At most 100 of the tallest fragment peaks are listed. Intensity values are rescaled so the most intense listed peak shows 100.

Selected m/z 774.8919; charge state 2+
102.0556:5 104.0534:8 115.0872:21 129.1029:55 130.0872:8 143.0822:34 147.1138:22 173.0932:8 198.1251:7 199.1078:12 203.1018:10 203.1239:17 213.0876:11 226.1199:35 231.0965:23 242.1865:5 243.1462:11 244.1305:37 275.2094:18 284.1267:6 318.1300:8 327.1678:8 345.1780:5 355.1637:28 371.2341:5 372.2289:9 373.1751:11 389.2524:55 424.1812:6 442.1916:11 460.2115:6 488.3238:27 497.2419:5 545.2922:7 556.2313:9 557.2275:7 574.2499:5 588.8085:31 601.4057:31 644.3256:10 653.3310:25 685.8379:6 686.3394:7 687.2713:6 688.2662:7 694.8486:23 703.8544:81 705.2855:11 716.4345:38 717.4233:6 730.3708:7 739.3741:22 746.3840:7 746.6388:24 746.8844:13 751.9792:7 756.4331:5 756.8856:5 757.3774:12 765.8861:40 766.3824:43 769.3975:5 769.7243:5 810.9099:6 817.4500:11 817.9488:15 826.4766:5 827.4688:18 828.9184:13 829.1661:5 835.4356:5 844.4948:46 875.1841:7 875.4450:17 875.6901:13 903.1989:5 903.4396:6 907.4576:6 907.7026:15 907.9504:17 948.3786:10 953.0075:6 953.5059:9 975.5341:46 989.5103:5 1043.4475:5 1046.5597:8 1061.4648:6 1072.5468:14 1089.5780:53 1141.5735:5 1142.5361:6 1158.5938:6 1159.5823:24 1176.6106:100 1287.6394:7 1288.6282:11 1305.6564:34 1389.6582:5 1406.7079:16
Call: AATESNMQDLVNKK, 0.99
Modifications: none
Elemental formula: C63H109N19O24S
Calculated mass: 1547.7614 Da
Precursor error: +5.1 ppm
Intensity explained: 74%
From protein: Large ribosomal subunit protein bL9 (rplI, A0A8S0Y1P9)
Protein positions: 38-51
Organism: Acididesulfobacillus acetoxydans
Neutral mass: 1547.769 Da
Stretches of unproven order: none
Identified fragments:
| m/z | ion |
|---|---|
| 1176.61 | y10 |
| 703.85 | y12(2+) |
| 129.10 | y1-H2O |
| 389.25 | y3 |
| 1089.58 | y9 |
| 844.49 | y7 |
| 975.53 | y8 |
| 766.38 | p-NH3(2+) |
| 765.89 | p-H2O(2+) |
| 716.43 | y6 |
| 244.13 | b3 |
| 226.12 | b3-H2O |
| 1305.66 | y11 |
| 143.08 | b2 |
| 601.41 | y5 |
| 588.81 | y10(2+) |
| 355.16 | b4-H2O |
| 488.32 | y4 |
| 653.33 | y11(2+) |
| 1159.58 | y10-NH3 |
| 694.85 | y12-H2O(2+) |
| 147.11 | y1 |
| 739.37 | y13(2+) |
| 115.09 | a2 |
| 275.21 | y2 |
| 827.47 | y7-NH3 |
| 1406.71 | y12 |
| 1072.55 | y9-NH3 |
| 442.19 | b5-H2O |
| 705.29 | b7 |
| 373.18 | b4 |
| 243.15 | int NK |
| 1288.63 | y11-NH3 |
| 948.38 | b9 |
| 644.33 | y11-H2O(2+) |
| 372.23 | y3-NH3 |
| 318.13 | int TES |
| 130.09 | y1-NH3 |
| 104.05 | imm M |
| 173.09 | int AT |
| 730.37 | y13-H2O(2+) |
| 545.29 | y9(2+) |
| 1287.64 | y11-H2O |
| 688.27 | b7-NH3 |
| 557.23 | b6-NH3 |
| 1158.59 | y10-H2O |
| 460.21 | b5 |
| 1061.46 | b10 |
| 345.18 | a4 |
| 1043.45 | b10-H2O |
| 826.48 | y7-H2O |
| 102.06 | imm E |
| 574.25 | b6 |

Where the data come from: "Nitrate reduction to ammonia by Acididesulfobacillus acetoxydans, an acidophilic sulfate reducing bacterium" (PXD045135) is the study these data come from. The specimen is from Acididesulfobacillus acetoxydans. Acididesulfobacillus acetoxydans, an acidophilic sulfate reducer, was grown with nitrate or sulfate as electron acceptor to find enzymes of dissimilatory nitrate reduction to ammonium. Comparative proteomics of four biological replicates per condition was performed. Experimental condition: strain: DSM 29876; material: cells; medium: anoxic basal medium with glycerol and yeast extract; time: mid-exponential phase; treatment: sulfate as electron acceptor (20 mM sulfate). Protease: trypsin. Run on Orbitrap Exploris 480, fragmented with HCD.